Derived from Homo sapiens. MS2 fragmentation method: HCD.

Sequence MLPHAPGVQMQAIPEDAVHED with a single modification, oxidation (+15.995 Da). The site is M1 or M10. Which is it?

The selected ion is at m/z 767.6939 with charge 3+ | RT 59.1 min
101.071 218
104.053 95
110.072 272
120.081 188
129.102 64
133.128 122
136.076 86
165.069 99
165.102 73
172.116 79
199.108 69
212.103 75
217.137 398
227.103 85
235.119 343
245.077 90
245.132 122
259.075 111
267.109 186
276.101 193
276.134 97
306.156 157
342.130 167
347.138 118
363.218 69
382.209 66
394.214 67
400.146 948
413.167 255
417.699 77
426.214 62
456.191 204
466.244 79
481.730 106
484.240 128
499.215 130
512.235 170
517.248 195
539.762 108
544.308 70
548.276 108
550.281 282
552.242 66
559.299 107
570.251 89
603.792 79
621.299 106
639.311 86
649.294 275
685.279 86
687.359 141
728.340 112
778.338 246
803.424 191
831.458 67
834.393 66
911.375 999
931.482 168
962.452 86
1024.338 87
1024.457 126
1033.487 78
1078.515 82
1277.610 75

Modification at M10 explains b5 at 550.281, b8 at 803.424 and b9 at 931.482; modification at M1 does not. The peptide is MLPHAPGVQM[Oxidation]QAIPEDAVHED; the site is M10.

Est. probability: 99%
Peak annotations: 911.375 is y8; 400.146 is y3; 217.137 is a2; 235.119 is int PH; 550.281 is b5; 649.294 is int PEDAVH; 110.072 is immonium H; 413.167 is int PEDA; 101.071 is immonium Q; 456.191 is y8^2; 276.101 is int QM[Oxidation]; 803.424 is b8; 267.109 is int HE; 512.235 is int PEDAV; 931.482 is b9; 342.130 is int PED; 306.156 is int PHA; 499.215 is y4; 1024.457 is y9; 245.132 is b2; 347.138 is int M[Oxidation]QA; 539.762 is b10^2; 559.299 is int PHAPGV; 104.053 is immonium M; 245.077 is y2-H2O; 570.251 is y5; 685.279 is y6; 639.311 is b12^2; 227.103 is int PE; 1078.515 is b10; 603.792 is b11^2; 466.244 is b9^2; 1277.610 is b12; 199.108 is int PE-CO; 382.209 is int PGVQ; 552.242 is y5-H2O